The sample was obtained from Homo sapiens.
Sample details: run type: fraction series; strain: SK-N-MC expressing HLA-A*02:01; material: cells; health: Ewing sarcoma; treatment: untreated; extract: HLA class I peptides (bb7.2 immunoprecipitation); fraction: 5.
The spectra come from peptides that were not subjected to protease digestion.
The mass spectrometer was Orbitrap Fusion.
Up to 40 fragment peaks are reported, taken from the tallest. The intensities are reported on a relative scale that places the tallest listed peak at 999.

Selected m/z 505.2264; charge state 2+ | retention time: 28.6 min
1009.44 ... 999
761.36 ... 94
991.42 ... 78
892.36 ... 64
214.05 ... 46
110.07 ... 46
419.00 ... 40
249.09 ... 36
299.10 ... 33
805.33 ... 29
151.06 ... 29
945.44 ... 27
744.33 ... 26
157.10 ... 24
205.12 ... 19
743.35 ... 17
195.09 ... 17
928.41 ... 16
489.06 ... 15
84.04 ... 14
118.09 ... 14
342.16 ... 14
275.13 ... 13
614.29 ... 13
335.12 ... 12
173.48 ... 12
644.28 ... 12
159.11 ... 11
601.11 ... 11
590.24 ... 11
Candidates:
#1 TM(ox)FGHTNSV (confidence 0.99)
Chemical formula: C42H64N12O15S; Calculated monoisotopic mass: 1008.4335 Da; Explained intensity: 77%; Backbone bonds with an ion: 5 of 8; Protein: Apoptotic protease-activating factor 1 (APAF1, O14727); Position in protein: 738-746; Taxon: Homo sapiens; Neutral mass: 1008.438 Da; Order taken from the database: T1-M2, G4-H5, T6-N7
Explained peaks: {"110.07": "H immonium", "118.09": "y1", "205.12": "y2", "249.09": "b2", "342.16": "internal FGH", "590.24": "b5", "614.29": "y6", "743.35": "y7-H2O", "744.33": "y7-NH3", "761.36": "y7", "805.33": "b7", "892.36": "b8", "1009.44": "parent"}